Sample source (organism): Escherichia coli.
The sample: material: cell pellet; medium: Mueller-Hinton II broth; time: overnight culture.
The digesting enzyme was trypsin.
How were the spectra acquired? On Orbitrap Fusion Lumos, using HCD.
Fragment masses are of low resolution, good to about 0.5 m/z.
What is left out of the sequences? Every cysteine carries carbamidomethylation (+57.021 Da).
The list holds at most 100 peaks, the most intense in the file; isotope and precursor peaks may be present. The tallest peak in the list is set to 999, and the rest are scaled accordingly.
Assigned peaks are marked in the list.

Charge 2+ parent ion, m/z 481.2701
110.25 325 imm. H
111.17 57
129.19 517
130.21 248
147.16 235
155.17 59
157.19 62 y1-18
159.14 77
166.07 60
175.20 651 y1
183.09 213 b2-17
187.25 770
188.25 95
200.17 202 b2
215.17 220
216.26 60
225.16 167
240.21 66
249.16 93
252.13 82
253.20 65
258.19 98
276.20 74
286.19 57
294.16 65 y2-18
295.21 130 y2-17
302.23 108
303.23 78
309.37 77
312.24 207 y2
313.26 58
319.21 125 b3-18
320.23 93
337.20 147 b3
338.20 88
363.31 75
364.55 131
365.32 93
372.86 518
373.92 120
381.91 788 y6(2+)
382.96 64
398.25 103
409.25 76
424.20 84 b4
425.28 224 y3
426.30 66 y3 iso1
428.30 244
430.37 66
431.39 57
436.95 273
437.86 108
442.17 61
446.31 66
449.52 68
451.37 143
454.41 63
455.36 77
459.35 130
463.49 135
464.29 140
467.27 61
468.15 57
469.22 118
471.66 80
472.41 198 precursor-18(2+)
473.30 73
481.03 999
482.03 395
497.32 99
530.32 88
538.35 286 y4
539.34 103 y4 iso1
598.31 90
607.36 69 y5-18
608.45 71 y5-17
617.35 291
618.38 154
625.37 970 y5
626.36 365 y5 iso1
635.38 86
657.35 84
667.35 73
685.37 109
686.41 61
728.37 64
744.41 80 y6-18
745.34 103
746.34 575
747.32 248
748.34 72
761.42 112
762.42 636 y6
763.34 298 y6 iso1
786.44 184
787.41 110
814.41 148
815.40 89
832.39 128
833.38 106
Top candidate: AQHSLIHR
How sure: 99%
Mods: none
Theoretical neutral mass: 960.5253 Da
Share of listed intensity explained: 36%
Protein match: Bifunctional polyhydroxybutyrate synthase / ABC transporter periplasmic binding protein (ydcS, P76108)
Protein positions: 227-234
Species: Escherichia coli
Order not fixed by the main ion series: A1-Q2